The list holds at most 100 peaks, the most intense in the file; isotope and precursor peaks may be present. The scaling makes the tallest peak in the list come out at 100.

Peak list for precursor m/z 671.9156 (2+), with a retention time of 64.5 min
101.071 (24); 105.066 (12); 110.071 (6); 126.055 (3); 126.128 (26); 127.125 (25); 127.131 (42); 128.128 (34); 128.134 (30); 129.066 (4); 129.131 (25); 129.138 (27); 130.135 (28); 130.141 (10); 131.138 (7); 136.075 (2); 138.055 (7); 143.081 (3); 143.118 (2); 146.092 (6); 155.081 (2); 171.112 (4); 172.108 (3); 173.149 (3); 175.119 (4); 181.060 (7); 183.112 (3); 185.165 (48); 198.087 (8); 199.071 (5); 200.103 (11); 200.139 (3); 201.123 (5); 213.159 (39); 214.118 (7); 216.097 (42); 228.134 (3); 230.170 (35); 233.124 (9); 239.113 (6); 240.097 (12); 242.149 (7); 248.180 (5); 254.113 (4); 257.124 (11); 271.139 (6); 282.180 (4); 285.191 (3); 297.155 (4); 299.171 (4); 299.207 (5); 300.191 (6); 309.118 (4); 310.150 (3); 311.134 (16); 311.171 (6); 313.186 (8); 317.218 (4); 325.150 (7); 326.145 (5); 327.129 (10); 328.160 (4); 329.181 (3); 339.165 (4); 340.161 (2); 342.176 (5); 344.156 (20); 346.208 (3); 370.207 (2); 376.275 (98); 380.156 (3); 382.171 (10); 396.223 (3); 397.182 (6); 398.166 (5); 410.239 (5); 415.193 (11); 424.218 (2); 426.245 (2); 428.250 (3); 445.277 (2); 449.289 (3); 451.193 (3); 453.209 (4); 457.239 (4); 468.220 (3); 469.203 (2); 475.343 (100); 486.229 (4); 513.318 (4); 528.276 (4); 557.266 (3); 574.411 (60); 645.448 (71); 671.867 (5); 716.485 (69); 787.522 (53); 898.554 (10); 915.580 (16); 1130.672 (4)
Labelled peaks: 376.275 y1 +K[+229.1629], 475.343 y2 +V, 574.411 y3 +V, 645.448 y4 +A, 716.485 y5 +A, 787.522 y6 +A, 915.580 y7 +Q, 1130.672 y9 +SQ, 213.159 b2 +VL, 300.191 b3 +S, 428.250 b4 +Q, 898.554 y7-NH3, 282.180 b3-H2O, 410.239 b4-H2O, 185.165 a2, 143.081 AA internal, 143.118 AV-CO internal, 171.112 AV internal, 172.108 QA-CO internal, 183.112 LS-H2O internal, 198.087 SQ-H2O internal, 200.103 QA internal, 201.123 LS internal, 214.118 AAA internal, 216.097 SQ internal, 242.149 AAV internal, 257.124 QQ internal, 271.139 QAA internal, 311.171 LSQ-H2O internal, 313.186 AAAV internal, 326.145 SQQ-H2O internal, 328.160 QQA internal, 329.181 LSQ internal, 342.176 QAAA internal, 344.156 SQQ internal, 415.193 SQQA internal, 457.239 LSQQ internal, 101.071 Imm-Q, 230.170 whole tag, 126.128 reporter ion, 127.125 reporter ion, 127.131 reporter ion, 128.128 reporter ion, 128.134 reporter ion, 129.131 reporter ion, 129.138 reporter ion, 130.135 reporter ion, 130.141 reporter ion, 131.138 reporter ion
What it could be:
- VLSQQAAAVVK[+229.1629] (99%)
Molecular formula: C57[13C]4H108N15[15N]O17 | Precursor error: -1.2 ppm | Share of listed intensity explained: 82% | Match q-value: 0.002 | Protein match: Adenylosuccinate lyase (Adsl, P54822) | Residues: 405-415 | Order not shown by the fragments: V1-L2

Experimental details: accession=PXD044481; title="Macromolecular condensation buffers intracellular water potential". The sample analysed here came from Mus musculus. The sample: material: primary lung fibroblasts; tmt channels: control, hypoosmotic, hyperosmotic, low temperature, high temperature (duplicates) mixed in one run. Digestion: trypsin. How were the spectra acquired? On Q Exactive, using HCD.